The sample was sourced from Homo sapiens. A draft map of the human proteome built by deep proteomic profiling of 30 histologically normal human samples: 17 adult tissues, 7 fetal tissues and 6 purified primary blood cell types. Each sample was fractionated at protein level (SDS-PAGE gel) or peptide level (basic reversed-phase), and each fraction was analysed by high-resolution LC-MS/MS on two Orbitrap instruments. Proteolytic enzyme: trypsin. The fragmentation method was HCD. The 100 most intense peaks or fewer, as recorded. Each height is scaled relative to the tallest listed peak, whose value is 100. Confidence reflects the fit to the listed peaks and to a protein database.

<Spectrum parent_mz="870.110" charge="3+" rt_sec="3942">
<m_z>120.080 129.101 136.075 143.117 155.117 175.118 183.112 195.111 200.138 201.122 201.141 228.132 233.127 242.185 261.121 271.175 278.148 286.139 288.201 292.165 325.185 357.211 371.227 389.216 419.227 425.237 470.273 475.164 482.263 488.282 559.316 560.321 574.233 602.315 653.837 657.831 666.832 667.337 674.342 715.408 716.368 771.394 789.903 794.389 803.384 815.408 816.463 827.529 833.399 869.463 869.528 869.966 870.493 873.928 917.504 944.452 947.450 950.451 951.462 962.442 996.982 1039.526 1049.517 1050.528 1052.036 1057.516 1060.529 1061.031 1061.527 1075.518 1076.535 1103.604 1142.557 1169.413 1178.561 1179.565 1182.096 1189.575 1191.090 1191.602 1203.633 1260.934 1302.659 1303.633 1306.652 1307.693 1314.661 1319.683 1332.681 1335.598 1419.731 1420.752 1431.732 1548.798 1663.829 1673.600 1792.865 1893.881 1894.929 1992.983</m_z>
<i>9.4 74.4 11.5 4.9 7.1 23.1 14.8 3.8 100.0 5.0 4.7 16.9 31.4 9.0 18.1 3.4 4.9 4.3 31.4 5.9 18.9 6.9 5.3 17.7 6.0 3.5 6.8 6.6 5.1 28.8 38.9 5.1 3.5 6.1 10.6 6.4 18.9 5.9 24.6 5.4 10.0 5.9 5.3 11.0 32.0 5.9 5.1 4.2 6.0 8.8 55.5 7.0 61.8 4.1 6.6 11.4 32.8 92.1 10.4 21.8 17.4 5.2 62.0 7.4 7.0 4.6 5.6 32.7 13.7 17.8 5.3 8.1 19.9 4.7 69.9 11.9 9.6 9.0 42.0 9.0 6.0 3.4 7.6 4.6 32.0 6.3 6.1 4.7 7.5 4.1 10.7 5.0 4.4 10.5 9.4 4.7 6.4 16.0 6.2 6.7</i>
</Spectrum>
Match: NLPYKVTQ[+0.9840]DELKEVFEDAAEIR
Estimated confidence: 0.99
Elemental formula: C116H182N28O40
Explained intensity: 68%
Bonds covered: 18 of 21
Protein: Nucleolin (NCL, P19338)
Protein positions: 399-420
Organism: Homo sapiens
Assigned peaks:
m/z 120.080: imm F
m/z 136.075: imm Y
m/z 175.118: y1
m/z 183.112: int VT-H2O
m/z 200.138: a2
m/z 201.122: int VT
m/z 201.141: a2 isotope
m/z 228.132: b2
m/z 233.127: int PY-CO
m/z 242.185: int LK
m/z 261.121: int PY
m/z 271.175: y2-NH3
m/z 288.201: y2
m/z 292.165: int YK
m/z 325.185: b3
m/z 357.211: int KEV
m/z 371.227: int ELK
m/z 389.216: int PYK
m/z 470.273: y4-H2O
m/z 475.164: int TQ[+0.9840]DE
m/z 488.282: y4
m/z 559.316: y5
m/z 560.321: y5 isotope
m/z 653.837: y11++
m/z 674.342: y6
m/z 715.408: b6
m/z 771.394: b13-H2O++
m/z 803.384: y7
m/z 816.463: b7
m/z 947.450: y16++
m/z 950.451: y8
m/z 951.462: y8 isotope
m/z 996.982: y17++
m/z 1049.517: y9
m/z 1050.528: y9 isotope
m/z 1052.036: y18-H2O++
m/z 1060.529: b9
m/z 1061.031: b18++
m/z 1061.527: b18++ isotope
m/z 1142.557: y19++
m/z 1178.561: y10
m/z 1179.565: y10 isotope
m/z 1182.096: y20-H2O++
m/z 1189.575: b10
m/z 1191.090: y20++
m/z 1302.659: b11
m/z 1306.652: y11
m/z 1419.731: y12
m/z 1548.798: y13
m/z 1663.829: y14
m/z 1792.865: y15
m/z 1893.881: y16
m/z 1992.983: y17